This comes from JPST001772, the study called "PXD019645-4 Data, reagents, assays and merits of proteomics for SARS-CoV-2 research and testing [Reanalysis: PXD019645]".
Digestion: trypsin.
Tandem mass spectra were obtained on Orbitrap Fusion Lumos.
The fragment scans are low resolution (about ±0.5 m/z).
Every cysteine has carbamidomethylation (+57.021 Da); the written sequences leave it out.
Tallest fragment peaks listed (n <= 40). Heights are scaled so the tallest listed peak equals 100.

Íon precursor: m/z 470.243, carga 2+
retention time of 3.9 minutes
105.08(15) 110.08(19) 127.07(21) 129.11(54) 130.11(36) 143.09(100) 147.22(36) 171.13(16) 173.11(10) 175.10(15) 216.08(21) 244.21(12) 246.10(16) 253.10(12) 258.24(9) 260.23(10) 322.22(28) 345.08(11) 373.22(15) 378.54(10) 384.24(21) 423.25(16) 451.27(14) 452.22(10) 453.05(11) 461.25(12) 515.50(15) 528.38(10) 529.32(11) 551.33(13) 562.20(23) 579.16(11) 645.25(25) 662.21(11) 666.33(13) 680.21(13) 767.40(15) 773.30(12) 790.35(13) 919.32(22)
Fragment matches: y1-18 129.11 | y1 147.22 | b2 173.11 | a3 246.10 | y2 260.23 | y6^2 384.24 | y3 423.25 | precursor-18^2 461.25 | y4 551.33 | b6-18 662.21 | y5 666.33 | b6 680.21 | y6 767.40
Top hit: GDTDKYLK
Certainty: 99%
Other candidates: none
Molecular formula: C41H66N10O15; Intensity explained: 32%; Bonds covered: 6 of 7; Order taken from the database: G1-D2